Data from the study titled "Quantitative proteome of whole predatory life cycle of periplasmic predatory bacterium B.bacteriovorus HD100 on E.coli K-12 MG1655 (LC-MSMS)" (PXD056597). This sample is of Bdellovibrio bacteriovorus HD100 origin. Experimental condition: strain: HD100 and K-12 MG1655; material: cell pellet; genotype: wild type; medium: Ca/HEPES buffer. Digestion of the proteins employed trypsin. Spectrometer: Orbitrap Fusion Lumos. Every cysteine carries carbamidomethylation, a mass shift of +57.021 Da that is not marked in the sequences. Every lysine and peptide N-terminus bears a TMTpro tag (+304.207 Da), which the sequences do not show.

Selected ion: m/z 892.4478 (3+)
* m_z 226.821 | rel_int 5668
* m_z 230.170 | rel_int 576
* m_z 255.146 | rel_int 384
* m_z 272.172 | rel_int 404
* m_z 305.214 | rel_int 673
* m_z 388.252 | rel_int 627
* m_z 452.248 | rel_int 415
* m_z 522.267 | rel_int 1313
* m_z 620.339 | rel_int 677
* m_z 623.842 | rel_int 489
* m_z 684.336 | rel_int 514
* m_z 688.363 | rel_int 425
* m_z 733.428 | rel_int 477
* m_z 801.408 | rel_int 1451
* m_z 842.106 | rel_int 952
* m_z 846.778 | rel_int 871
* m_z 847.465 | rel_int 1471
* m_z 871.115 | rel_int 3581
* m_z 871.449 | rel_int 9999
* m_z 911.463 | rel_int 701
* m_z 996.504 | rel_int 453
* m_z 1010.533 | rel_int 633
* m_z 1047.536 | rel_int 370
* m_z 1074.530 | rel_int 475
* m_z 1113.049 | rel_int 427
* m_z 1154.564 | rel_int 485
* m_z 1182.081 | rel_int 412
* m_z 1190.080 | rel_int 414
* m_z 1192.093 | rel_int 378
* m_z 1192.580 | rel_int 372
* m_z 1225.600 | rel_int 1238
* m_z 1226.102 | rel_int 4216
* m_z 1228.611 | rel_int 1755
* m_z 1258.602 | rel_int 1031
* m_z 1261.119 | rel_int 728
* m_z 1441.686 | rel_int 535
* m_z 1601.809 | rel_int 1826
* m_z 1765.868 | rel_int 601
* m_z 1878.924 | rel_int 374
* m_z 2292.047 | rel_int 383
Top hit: M(+15.99)MTLNYPEEKYEYSPR (0.98)
Modifications: oxidation on M1
Elemental formula: C107[13C]14H185N23[15N]4O36S2
Mass error: -2.0 ppm
Backbone bonds with an ion: 9 of 15
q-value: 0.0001
Protein match: NADH-quinone oxidoreductase subunit I (nuoI, Q6MIR9)
Protein positions: 39-54
Measured neutral mass: 2674.322 Da
Marked peaks: 255.15 [y2-NH3] | 272.17 [y2] | 305.21 [whole tag] | 452.25 [b1] | 522.27 [y4] | 620.34 [b3-CH4SO] | 623.84 [y7++] | 684.34 [b3] | 688.36 [y8++] | 733.43 [b4-CH4SO] | 801.41 [y10++] | 847.47 [b5-CH4SO] | 871.12 [parent-CH4SO+++] | 871.45 [parent-CH4SO+++ isotope] | 911.46 [b5] | 996.50 [y13++] | 1010.53 [b6-CH4SO] | 1074.53 [b6] | 1154.56 [b7-NH3] | 1601.81 [y10] | 1878.92 [y12]